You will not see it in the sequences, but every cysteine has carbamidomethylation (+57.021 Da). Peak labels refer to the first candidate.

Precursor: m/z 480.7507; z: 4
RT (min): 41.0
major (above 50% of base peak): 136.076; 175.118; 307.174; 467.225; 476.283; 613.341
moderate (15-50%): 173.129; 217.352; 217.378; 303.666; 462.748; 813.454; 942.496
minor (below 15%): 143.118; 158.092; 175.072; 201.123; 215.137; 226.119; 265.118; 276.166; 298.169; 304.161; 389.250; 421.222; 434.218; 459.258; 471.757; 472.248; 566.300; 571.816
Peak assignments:
158.092	y1-NH3
173.129	internal-SI-CO
175.072	a2
175.118	y1
201.123	internal-SI
215.137	internal-IT
276.166	y2
298.169	y5-H2O^2
307.174	y5^2
389.250	y3
459.258	b4
462.748	y8-H2O^2
467.225	internal-ESIH
471.757	y8^2
476.283	y4
571.816	y10^2
613.341	y5
813.454	y7
942.496	y8
Hits:
* DSKKDFGSIESIHSITR: near certain
PTMs: none
Chemical formula: C82H134N24O29
Precursor mass error: -0.6 ppm
Share of listed intensity explained: 69%
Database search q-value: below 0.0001
Precursor neutral mass: 1918.974 Da
Stretches of unproven order: D1-K4, D5-G7, S8-I9, S11-I12

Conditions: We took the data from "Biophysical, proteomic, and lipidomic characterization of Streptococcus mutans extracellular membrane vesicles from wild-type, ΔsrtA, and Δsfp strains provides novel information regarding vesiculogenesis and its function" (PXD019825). The sample was obtained from Streptococcus mutans serotype C. Recorded for this sample: material: cytoplasmic membrane; medium: Terleckyj defined medium; genotype: wild type. Proteins were digested with trypsin. The data come from Q Exactive HF.